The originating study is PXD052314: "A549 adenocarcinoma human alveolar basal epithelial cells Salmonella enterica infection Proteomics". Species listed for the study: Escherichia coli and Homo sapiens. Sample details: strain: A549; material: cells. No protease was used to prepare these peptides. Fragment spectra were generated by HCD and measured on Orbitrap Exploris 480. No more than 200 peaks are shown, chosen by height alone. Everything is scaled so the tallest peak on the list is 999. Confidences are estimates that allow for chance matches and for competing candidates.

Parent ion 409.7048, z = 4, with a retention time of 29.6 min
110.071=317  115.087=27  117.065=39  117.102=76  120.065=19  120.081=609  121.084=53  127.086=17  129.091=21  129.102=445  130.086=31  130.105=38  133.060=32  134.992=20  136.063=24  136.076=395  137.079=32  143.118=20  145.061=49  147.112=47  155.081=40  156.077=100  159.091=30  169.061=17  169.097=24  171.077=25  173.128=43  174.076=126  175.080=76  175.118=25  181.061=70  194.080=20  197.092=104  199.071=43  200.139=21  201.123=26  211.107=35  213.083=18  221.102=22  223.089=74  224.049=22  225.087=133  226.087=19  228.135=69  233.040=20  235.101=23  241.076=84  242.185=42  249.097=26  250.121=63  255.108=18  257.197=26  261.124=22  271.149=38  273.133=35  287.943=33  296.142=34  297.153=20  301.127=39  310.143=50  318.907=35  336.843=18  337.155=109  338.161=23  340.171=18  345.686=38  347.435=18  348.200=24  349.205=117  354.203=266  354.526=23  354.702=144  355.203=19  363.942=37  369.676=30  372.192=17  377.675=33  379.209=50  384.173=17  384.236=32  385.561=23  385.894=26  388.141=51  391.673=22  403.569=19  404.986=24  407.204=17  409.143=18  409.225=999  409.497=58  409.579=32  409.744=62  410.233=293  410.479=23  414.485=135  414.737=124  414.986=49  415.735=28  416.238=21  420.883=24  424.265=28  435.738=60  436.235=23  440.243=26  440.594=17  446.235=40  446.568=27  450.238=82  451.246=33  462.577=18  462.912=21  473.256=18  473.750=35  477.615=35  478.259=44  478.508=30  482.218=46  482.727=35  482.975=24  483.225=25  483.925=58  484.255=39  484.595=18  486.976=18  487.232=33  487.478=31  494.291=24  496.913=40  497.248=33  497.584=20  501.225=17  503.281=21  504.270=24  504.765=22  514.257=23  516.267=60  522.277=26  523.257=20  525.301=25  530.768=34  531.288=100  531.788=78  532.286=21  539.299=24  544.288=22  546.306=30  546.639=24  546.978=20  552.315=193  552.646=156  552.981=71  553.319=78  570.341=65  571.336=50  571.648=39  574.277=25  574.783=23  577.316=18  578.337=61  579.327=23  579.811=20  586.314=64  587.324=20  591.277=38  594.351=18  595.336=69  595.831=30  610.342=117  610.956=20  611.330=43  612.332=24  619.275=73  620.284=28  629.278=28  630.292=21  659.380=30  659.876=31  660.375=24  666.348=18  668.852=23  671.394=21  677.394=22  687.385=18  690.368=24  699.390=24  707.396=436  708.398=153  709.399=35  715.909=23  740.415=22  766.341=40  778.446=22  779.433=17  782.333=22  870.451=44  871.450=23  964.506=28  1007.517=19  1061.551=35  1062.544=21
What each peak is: {"120.081": "immonium F", "707.396": "y6+", "136.076": "immonium Y", "110.071": "immonium H", "354.203": "y6++", "708.398": "y6+ 13C", "354.702": "y6++ 13C", "610.342": "y5+", "156.077": "y1+", "223.089": "a2+", "435.738": "y7++", "516.267": "internal HIQH", "121.084": "immonium F 13C", "388.141": "b3+", "379.209": "internal HIQ", "482.218": "internal CHIQ", "870.451": "y7+", "766.341": "b6+", "496.913": "y12+++", "345.686": "y6-NH3++", "709.399": "y6+ 13C2", "497.248": "y12+++ 13C", "137.079": "immonium Y 13C", "424.265": "internal PGIR", "629.278": "b5+", "440.243": "y3+", "483.225": "internal CHIQ 13C", "504.270": "y8++", "690.368": "y6-NH3+", "871.450": "y7+ 13C", "462.912": "y11+++ 13C", "497.584": "y12+++ 13C2", "1007.517": "y8+", "355.203": "y6++ 13C2", "462.577": "y11+++", "501.225": "b4+"}
Call: FCHIQHYPGIRQH
Chance of being right: 99%
Modified residues: none
Mass error: +0.8 ppm
Matched intensity: 31%
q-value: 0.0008
Protein match: Eukaryotic translation elongation factor 1 epsilon-1 (EEF1E1, O43324)
Residues: 146-158
Protein's organism: Homo sapiens